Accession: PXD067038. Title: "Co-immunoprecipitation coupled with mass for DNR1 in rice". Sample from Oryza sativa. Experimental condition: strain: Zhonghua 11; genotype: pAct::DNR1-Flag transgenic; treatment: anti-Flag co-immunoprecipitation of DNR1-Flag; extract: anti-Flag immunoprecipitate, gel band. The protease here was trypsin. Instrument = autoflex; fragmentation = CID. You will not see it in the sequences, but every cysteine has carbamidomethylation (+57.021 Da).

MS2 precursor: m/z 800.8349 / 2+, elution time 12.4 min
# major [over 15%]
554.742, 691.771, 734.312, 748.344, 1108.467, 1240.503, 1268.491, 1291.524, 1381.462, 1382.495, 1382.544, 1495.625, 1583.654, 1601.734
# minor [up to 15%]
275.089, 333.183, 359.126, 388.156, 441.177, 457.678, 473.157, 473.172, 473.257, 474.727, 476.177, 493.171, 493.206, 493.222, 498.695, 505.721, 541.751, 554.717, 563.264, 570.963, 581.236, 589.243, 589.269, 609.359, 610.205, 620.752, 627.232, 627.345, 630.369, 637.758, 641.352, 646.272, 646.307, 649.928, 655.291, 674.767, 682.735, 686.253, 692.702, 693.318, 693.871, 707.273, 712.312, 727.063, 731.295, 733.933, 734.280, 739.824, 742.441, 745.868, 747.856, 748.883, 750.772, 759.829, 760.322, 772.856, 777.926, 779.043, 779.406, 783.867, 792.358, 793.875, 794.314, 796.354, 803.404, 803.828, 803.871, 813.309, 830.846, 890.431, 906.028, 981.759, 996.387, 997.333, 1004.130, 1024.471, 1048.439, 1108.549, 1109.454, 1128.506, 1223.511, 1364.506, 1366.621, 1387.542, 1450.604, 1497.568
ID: DDQNPHSSNICNIS
Certainty: secure
Competing matches: nothing close
Molecular formula: C62H97N21O27S | Calculated mass: 1599.6583 Da | Matched intensity: 40% | Backbone bonds with an ion: 9 of 13 | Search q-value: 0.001 | Precursor neutral mass: 1599.655 Da | Order not fixed by the main ion series: D1-Q3, P5-H6, N9-I10
Marked peaks: 333.183 is y3 | 359.126 is b3 | 441.177 is b8++ | 473.157 is b4 | 476.177 is y4-NH3 | 493.206 is y4 | 554.742 is b10++ | 589.269 is y5-NH3 | 691.771 is b12++ | 707.273 is b6 | 734.312 is y13-H2O++ | 794.314 is b7 | 1108.467 is b10 | 1128.506 is y10 | 1240.503 is a11 | 1268.491 is b11 | 1364.506 is b12-H2O | 1382.544 is b12 | 1495.625 is b13